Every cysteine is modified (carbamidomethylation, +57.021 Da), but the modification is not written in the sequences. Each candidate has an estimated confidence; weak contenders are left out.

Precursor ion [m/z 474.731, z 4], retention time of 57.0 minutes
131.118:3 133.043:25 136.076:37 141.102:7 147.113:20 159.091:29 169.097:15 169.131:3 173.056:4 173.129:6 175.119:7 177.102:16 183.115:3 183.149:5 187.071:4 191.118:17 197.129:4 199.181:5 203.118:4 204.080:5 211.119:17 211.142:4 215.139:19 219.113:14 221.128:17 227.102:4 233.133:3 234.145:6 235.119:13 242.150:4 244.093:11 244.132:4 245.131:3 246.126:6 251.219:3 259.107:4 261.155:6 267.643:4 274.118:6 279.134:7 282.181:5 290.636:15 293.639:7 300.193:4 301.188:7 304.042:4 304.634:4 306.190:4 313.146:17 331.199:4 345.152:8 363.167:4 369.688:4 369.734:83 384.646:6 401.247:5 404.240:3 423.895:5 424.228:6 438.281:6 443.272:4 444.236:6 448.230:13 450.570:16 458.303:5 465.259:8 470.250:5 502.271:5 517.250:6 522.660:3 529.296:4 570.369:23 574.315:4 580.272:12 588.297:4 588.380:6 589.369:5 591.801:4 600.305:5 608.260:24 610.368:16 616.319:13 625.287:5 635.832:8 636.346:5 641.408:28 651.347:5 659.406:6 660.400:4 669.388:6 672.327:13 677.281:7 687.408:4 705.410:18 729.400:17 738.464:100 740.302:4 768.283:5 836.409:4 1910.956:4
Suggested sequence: ARYGCCADGFPALRPGK - high, 99%
Modifications: only the fixed ones; Formula: C81H126N26O23S2; Theoretical neutral mass: 1894.8931 Da; Backbone bonds with an ion: 10 of 16; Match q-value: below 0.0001; Species: Nematostella vectensis; Order not shown by the fragments: A1-G4, D8-G9, L13-R14, P15-G16
Explained peaks:
ion	m/z
imm(C(cam))	133.04
imm(Y)	136.08
y1	147.11
b2-NH3	211.12
internal-ADG	244.09
internal-PAL	282.18
y3	301.19
b5++	304.63
y7++	369.73
b6++	384.65
internal-PALR	438.28
y8++	443.27
b4	448.23
y10++	529.30
y5	570.37
b5	608.26
y12-H2O++	635.83
y6	641.41
y7	738.46
b6	768.28

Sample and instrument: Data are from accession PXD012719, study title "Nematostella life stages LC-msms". The sample originates from Nematostella vectensis. Cleaved with trypsin. Mass spectrometer Q Exactive, fragmentation HCD.